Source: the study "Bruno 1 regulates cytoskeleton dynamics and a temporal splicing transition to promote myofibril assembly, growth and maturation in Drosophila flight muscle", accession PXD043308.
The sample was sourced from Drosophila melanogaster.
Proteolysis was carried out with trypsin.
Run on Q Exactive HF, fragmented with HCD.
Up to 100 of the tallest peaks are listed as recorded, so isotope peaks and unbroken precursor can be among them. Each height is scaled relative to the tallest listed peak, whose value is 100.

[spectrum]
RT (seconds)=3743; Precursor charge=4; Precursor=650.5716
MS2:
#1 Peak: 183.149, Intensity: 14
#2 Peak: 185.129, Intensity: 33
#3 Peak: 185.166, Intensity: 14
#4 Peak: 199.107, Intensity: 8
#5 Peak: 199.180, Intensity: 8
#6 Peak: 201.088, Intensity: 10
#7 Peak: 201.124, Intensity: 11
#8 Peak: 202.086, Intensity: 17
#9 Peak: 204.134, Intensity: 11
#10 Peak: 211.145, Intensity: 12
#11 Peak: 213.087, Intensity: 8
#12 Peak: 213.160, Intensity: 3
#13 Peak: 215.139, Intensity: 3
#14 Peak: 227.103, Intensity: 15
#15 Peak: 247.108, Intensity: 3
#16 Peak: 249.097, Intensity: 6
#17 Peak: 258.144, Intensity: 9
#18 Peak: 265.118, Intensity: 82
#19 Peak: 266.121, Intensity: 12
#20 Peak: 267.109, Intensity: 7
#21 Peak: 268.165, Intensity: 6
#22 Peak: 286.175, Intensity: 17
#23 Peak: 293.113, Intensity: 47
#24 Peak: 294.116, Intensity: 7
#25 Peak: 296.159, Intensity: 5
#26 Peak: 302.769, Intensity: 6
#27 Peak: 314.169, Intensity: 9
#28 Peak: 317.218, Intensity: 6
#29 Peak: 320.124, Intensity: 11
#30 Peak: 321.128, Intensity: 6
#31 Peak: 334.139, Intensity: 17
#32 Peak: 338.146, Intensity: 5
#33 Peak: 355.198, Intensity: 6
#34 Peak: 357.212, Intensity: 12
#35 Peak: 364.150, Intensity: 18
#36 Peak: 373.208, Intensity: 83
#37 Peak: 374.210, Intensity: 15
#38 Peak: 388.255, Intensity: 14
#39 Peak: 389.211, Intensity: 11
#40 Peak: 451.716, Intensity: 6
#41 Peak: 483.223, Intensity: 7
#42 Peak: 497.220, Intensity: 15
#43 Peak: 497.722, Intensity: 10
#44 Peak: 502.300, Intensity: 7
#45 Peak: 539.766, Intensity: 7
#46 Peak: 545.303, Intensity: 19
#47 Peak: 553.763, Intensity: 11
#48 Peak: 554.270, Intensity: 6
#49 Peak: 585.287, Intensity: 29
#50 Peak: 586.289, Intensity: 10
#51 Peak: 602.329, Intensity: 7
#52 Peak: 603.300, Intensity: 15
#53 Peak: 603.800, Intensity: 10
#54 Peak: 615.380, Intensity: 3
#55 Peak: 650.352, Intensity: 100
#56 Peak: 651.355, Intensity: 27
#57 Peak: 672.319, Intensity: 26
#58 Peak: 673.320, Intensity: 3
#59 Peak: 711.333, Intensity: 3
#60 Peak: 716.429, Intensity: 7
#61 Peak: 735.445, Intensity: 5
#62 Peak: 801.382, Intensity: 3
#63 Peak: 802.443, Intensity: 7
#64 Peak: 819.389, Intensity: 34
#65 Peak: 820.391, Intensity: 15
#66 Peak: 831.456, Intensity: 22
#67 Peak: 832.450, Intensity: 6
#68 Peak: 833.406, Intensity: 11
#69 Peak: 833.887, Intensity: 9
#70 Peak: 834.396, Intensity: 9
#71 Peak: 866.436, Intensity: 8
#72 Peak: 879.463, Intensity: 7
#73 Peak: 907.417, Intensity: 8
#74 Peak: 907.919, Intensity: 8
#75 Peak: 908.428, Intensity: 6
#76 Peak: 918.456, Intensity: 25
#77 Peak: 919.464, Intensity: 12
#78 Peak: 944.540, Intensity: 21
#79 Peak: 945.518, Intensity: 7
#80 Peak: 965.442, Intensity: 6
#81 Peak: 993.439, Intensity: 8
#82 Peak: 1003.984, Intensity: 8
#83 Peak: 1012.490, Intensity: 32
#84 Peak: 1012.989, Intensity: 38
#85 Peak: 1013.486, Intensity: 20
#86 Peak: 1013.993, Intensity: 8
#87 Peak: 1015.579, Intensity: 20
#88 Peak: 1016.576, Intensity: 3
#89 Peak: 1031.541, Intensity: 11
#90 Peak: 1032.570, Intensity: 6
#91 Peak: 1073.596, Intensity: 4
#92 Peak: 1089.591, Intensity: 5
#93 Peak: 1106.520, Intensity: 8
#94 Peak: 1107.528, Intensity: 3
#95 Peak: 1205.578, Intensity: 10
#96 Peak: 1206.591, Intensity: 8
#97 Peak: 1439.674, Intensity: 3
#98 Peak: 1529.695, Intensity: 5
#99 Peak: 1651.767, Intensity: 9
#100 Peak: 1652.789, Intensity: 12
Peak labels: 373.21 (y3), 265.12 (a2), 293.11 (b2), 1012.99 (y17^2+ isotope), 819.39 (y7), 185.13 (internal AI), 1012.49 (y17^2+), 585.29 (y5), 672.32 (y6), 918.46 (y8), 1013.49 (y17^2+ 2nd isotope), 364.15 (b3), 227.10 (internal PE), 820.39 (y7 isotope), 374.21 (y3 isotope), 183.15 (internal PL-CO), 185.17 (internal IV-CO), 919.46 (y8 isotope), 266.12 (a2 isotope), 211.15 (internal PL), 1031.54 (y9), 201.09 (internal EA), 586.29 (y5 isotope), 314.17 (internal EAI), 833.89 (y14^2+), 834.40 (y14^2+ isotope), 258.14 (y2-H2O), 907.42 (y15^2+), 1013.99 (y17^2+ 3rd isotope), 213.09 (internal PD), 199.11 (internal PE-CO), 1003.98 (y17-NH3^2+), 907.92 (y15^2+ isotope), 294.12 (b2 isotope), 908.43 (y15^2+ 2nd isotope), 355.20 (y3-H2O), 1529.70 (y13), 296.16 (internal EAI-H2O), 801.38 (y7-H2O), 673.32 (y6 isotope), 213.16 (internal IV)
Peptide matches:
  YEAIVPLFHSNHC[Carbamidomethyl]IVFSPDPEK, 0.99
Molecular formula: C120H175N29O34S | Theoretical neutral mass: 2598.2577 Da | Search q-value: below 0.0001 | Protein: Large ribosomal subunit protein uL10m (mRpL10, Q9VPL3) | Protein's organism: Drosophila melanogaster | Measured neutral mass: 2598.257 Da